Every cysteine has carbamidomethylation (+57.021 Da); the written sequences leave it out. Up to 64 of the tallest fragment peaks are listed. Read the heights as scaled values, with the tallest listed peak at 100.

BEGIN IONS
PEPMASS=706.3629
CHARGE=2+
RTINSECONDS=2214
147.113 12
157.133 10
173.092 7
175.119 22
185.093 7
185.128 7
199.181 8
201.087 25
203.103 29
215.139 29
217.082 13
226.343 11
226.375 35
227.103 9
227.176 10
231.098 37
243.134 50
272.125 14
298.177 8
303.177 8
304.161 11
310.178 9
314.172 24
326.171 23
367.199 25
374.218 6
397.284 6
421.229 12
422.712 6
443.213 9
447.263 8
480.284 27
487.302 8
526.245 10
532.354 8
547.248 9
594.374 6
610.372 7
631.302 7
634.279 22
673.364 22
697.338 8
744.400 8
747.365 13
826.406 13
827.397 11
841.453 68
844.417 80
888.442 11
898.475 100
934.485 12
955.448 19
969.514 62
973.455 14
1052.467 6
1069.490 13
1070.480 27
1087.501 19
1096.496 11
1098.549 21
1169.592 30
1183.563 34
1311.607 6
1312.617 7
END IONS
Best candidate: LEAEAGPAGELAGAR - 0.99
Calculated monoisotopic mass: 1410.7103 Da
Error: +0.7 ppm
Backbone bonds with an ion: 11 of 14
Protein's organism: Homo sapiens
Measured neutral mass: 1410.711 Da
Residues whose order the peaks leave open: L1-E2, G9-E10, G13-A14
Assignments:
* 175.119 = y1
* 215.139 = a2
* 243.134 = b2
* 272.125 = internal AEA
* 303.177 = y3
* 314.172 = b3
* 374.218 = y4
* 421.229 = y9++
* 443.213 = b4
* 487.302 = y5
* 673.364 = y7
* 744.400 = y8
* 841.453 = y9
* 898.475 = y10
* 969.514 = y11
* 1098.549 = y12
* 1169.592 = y13

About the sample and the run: Source organism: Homo sapiens. The sample: strain: MCF7; material: cells; extract: pan-14-3-3 immunoprecipitation. Digested with trypsin. The instrument in this experiment was Orbitrap Exploris 480; ions were fragmented by HCD.